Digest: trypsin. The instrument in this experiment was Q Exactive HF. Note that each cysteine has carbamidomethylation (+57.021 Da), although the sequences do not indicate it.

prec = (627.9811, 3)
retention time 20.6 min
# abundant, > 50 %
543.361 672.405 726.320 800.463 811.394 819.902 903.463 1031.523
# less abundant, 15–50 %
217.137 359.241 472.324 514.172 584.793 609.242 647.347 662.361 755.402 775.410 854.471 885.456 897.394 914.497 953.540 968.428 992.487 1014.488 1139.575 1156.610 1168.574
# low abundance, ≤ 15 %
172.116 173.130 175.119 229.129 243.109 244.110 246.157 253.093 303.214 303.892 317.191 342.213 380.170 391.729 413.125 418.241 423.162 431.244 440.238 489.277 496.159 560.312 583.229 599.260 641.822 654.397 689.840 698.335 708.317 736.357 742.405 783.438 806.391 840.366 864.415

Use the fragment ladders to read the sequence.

The neutral mass calculated from the precursor m/z 627.9811 and charge 3+ is 1880.921 Da.

y series, C-terminal residue first, counted from water plus a proton (19.018):
y1 175.119: +156.101 = R
y2 246.157: +71.038 = A
y3 359.241: +113.084 = L/I
y4 472.324: +113.083 = L/I
y5 543.361: +71.037 = A
y6 672.405: +129.044 = E
y7 800.463: +128.058 = Q
y? 1156.610: +356.147 = a gap, left open
Last y -> MH+ (whole peptide): 725.32 = a gap, left open

Here is the b series, read from the N-terminus and starting from a proton (1.007):
b2 253.093: +252.086 = a gap, perhaps D + H
b3 413.125: +160.032 = C(+57.02)
b4 514.172: +101.047 = T
b6 726.320: +212.148 = a gap, perhaps L/I + V
b? 840.366: +114.046 = a mass that would fit N, or G + G
b? 897.394: +57.028 = G
b? 968.428: +71.034 = A

Given the precursor mass, the b ion at 968.428 and the y ion at 800.463 break bonds that are 114.05 apart: N

Reading, N- to C-terminus: [gap 252.086]CT[gap 212.148][gap 114.046]GANQEALLAR (unresolved stretches are given as masses). L is written for L/I.

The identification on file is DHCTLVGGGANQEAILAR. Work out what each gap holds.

252.086 = DH (calculated 252.086)
212.148 = LV (calculated 212.152)
114.046 = GG (calculated 114.043)
Total: 1880.916 Da calculated, 1880.921 Da from the precursor.

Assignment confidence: confident
Identified fragments:
175.12 → y1
229.13 → y2-NH3
243.11 → int(NQ)
246.16 → y2
253.09 → b2
342.21 → y3-NH3
359.24 → y3
391.73 → y7-H2O++
413.13 → b3
472.32 → y4
496.16 → b4-H2O
514.17 → b4
543.36 → y5
609.24 → b5-H2O
654.40 → y6-H2O
672.41 → y6
708.32 → b6-H2O
726.32 → b6
783.44 → y7-NH3
800.46 → y7
840.37 → b8
897.39 → b9
968.43 → b10
1139.58 → y12-NH3
1156.61 → y12